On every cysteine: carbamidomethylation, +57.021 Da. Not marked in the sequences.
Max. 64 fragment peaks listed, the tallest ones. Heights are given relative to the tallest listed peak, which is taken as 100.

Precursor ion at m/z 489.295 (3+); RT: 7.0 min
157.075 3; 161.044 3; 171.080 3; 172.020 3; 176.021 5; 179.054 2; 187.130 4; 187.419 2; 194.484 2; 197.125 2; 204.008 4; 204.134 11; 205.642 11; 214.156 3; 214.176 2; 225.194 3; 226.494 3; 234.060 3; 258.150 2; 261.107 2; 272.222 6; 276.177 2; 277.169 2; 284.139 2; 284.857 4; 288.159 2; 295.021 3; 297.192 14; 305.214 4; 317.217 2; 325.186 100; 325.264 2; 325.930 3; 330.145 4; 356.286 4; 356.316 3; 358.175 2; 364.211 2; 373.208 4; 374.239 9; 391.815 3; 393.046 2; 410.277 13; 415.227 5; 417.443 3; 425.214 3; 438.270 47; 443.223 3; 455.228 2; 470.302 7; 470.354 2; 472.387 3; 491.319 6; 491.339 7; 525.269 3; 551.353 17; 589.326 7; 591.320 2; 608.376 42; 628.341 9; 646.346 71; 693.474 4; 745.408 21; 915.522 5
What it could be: {"(+26.02)-LGQILGLVGTNGIGK": 0.90}
Mods: an acetaldehyde adduct on the N-terminus; Matched intensity: 71%; Bonds covered: 11 of 14; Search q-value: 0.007; Protein match: ABC transporter E family member 1, putative (PF3D7_1368200, Q8I6Z4); Residues: 116-130; Order taken from the database: L1-G2, T10-N11, G14-K15
Identified fragments:
204.134	y2
317.217	y3
374.239	y4
589.326	y6
646.346	y7
745.408	y8
373.208	y8^2
915.522	y10
197.125	b2
325.186	b3
438.270	b4
551.353	b5
608.376	b6
628.341	y7-18
364.211	y8-18^2
297.192	a3
410.277	a4

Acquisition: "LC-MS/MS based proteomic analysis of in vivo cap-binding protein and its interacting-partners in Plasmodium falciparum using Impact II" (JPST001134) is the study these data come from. Sample source (organism): Plasmodium falciparum 3D7. The study asks which Plasmodium falciparum proteins bind the mRNA 5′-cap in vivo, to test whether eIF4E, eIF4A and eIF4G form an eIF4F complex. Native parasite protein extract was bound to m7GTP agarose beads, eluted with m7GTP and analysed by LC-MS/MS, with non-methylated GTP beads as the control. Conditions of this sample: strain: 3D7. Digestion protease: trypsin. These spectra were measured on impact II.